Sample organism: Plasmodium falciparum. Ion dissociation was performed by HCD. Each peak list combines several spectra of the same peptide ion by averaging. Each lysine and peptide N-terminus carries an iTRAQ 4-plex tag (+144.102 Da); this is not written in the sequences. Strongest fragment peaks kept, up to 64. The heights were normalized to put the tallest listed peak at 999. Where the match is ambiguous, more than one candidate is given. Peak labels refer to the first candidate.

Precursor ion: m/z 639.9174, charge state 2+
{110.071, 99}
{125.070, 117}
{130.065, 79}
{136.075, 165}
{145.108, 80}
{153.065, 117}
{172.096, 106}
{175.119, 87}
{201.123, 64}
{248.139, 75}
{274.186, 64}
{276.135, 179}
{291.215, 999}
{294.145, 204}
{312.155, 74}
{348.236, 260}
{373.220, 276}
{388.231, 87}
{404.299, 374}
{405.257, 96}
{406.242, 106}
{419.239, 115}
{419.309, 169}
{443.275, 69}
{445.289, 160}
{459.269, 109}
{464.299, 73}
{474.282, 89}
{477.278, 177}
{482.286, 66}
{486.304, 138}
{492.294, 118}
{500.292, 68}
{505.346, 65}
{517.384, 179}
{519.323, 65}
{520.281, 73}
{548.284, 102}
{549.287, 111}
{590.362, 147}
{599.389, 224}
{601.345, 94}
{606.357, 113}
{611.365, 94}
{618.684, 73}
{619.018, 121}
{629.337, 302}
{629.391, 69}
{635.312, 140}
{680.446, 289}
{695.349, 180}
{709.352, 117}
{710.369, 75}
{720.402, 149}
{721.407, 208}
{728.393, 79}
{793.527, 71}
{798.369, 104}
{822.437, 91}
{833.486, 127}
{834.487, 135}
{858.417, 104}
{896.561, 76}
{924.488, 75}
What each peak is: 291.215 -> y1+ | 404.299 -> y2+ | 517.384 -> y3+ | 680.446 -> y4+ | 793.527 -> y5+ | 373.220 -> b2+ | 486.304 -> b3+ | 599.389 -> b4+ | 274.186 -> y1-NH3+ | 136.075 -> imm(Y) | 145.108 -> tag ion
ID: LDLLYIIK
P(correct): 0.80
Could also be: IDLLYILK (0.15)